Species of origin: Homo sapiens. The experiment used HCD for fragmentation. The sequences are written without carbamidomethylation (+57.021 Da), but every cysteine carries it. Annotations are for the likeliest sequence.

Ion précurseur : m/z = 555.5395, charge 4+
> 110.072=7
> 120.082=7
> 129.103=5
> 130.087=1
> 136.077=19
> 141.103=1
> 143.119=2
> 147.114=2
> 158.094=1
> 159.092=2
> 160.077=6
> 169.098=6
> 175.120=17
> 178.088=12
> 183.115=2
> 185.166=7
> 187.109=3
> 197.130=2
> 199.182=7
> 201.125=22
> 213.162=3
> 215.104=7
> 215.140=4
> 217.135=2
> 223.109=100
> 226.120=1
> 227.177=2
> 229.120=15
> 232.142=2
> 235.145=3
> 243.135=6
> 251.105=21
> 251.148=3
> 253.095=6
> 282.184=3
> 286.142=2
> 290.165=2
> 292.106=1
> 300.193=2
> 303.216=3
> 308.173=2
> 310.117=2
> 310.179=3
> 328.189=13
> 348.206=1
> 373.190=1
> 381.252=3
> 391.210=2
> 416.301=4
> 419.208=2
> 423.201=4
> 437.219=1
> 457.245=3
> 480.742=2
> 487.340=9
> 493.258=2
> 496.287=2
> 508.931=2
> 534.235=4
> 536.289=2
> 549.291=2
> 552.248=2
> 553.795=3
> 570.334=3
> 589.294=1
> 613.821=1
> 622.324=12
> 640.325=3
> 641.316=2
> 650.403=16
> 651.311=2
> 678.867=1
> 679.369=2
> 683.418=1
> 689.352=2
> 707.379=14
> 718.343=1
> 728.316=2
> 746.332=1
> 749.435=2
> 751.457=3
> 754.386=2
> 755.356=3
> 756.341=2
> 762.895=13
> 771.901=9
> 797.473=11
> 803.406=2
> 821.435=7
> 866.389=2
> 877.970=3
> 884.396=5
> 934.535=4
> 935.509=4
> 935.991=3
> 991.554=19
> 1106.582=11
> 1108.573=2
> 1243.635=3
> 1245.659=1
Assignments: 175.120 y1+ +R; 303.216 y2+ +K; 416.301 y3+ +L; 487.340 y4+ +A; 650.403 y5+ +Y; 797.473 y6+ +F; 934.535 y7+ +H; 991.554 y8+ +G; 1106.582 y9+ +D; 553.795 y9++; 1243.635 y10+ +H; 622.324 y10++; 678.867 y11++ +L; 707.379 y12++ +G; 771.901 y13++ +E; 821.435 y14++ +V; 877.970 y15++ +L; 251.105 b2+ +SY; 158.094 y1-NH3+; 762.895 y13-H2O++; 223.109 a2+; 185.166 int LV-CO; 187.109 int VD-CO; 201.125 int DL-CO; 213.162 int LV; 215.104 int VD; 229.120 int DL; 253.095 int HD; 286.142 int VEG; 308.173 int GLH; 310.117 int HDG; 328.189 int VDL; 423.201 int GLHD; 437.219 int EGLH; 110.072 imm(H); 120.082 imm(F); 136.077 imm(Y); 679.369 y11++ isotope
First choice: SYVDLVEGLHDGHFYALKR
Confidence: 99%
Mods: none
Elemental formula: C102H151N27O29
Precursor mass error: +5.3 ppm
Cleavages seen: 16 of 18
Source protein: Serine/threonine-protein kinase 16 (STK16, O75716)
Protein's organism: Homo sapiens
Precursor neutral mass: 2218.129 Da
Stretches of unproven order: S1-Y2, V3-D4